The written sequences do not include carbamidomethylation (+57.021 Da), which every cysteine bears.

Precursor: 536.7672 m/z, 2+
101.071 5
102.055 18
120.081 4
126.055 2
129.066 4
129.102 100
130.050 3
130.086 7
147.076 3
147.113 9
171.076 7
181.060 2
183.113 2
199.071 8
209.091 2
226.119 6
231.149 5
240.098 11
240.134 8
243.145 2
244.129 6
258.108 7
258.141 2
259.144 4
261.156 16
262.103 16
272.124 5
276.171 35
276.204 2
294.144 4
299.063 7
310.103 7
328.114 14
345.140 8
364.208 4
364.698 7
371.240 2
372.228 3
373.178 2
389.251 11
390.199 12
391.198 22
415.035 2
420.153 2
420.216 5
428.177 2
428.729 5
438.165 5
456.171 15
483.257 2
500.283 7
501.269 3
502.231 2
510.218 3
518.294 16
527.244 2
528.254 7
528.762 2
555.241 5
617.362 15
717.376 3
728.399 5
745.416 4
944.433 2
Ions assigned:
101.071 imm. Q
102.055 imm. E
129.102 y1-H2O
130.086 y1-NH3
147.113 y1
171.076 a2
181.060 b2-H2O
199.071 b2
243.145 y2-H2O
244.129 y2-NH3
261.156 y2
310.103 b3-H2O
328.114 b3
345.140 internal SEQ
364.208 y6-H2O(2+)
364.698 y6-NH3(2+)
371.240 y3-H2O
372.228 y3-NH3
389.251 y3
428.177 a4
428.729 y7-H2O(2+)
438.165 b4-H2O
456.171 b4
500.283 y4-H2O
501.269 y4-NH3
518.294 y4
527.244 a5
528.254 precursor-NH3(2+)
555.241 b5
617.362 y5
728.399 y6-NH3
745.416 y6
Possible peptides:
* (-17.03)-QSEQVEKNK	confident, 99%
PTMs: cyclisation to pyroglutamate on the N-terminus; Monoisotopic mass: 1071.5197 Da; Error: +0.2 ppm; Cleavages seen: 7 of 8; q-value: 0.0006; Observed mass: 1071.520 Da; Order taken from the database: Q1-S2

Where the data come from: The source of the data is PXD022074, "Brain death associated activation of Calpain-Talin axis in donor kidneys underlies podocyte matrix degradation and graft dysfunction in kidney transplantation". The biological source of the sample is Homo sapiens. The sample: run type: fraction series; material: kidney cortex biopsy, pooled; fraction: gel slice 18. Protein digestion was performed with trypsin. Instrument | Q Exactive HF.